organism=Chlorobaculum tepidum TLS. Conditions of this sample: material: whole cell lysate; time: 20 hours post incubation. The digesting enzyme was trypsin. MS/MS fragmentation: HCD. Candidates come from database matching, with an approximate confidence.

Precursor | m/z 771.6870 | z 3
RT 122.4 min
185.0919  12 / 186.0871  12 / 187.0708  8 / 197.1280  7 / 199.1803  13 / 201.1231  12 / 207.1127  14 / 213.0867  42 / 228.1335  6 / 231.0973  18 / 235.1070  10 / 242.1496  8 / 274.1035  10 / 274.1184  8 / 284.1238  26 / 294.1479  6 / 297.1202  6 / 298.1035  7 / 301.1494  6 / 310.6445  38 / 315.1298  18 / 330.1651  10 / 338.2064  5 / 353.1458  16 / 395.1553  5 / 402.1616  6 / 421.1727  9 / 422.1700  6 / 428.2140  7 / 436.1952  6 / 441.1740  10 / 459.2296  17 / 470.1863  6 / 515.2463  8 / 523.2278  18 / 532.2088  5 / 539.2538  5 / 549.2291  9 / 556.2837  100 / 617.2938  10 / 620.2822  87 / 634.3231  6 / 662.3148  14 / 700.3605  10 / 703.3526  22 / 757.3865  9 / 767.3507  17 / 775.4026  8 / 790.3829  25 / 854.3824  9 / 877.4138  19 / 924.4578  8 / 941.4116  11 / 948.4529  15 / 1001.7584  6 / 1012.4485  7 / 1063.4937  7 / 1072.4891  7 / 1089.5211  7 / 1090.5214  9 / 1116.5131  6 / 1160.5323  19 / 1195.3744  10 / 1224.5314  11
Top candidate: FSGEQLIQGEPDASSFPSGGM[Oxidation]R
P(correct): 99%
Modifications: oxidation on M21; Molecular formula: C98H149N27O36S; Precursor error: +0.5 ppm; Intensity explained: 68%; Bonds covered: 13 of 21; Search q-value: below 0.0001; Species: Chlorobaculum tepidum; Measured neutral mass: 2312.039 Da; Order not fixed by the main ion series: F1-S2, G3-E4, Q8-E10, P11-D12, G19-R22
Assignments:
mz,ion
207.11,a2
235.11,b2
274.10,int(SGE)
274.12,b3-H2O
284.12,int(GEP)
297.12,int(GEQ-H2O)
310.64,y6++
315.13,int(GEQ)
402.16,int(SGEQ)
421.17,b4
428.21,int(GEQL)
436.20,y4
459.23,y5-CH4SO
523.23,y5
532.21,b5-NH3
549.23,b5
556.28,y6-CH4SO
620.28,y6
634.32,a6
662.31,b6
703.35,y7-CH4SO
757.39,b7-H2O
767.35,y7
775.40,b7
790.38,y8-CH4SO
854.38,y8
877.41,y9-CH4SO
941.41,y9
948.45,y10-CH4SO
1012.45,y10
1072.49,b10-NH3
1089.52,b10
1090.52,b10 13C
1160.53,y12-CH4SO
1224.53,y12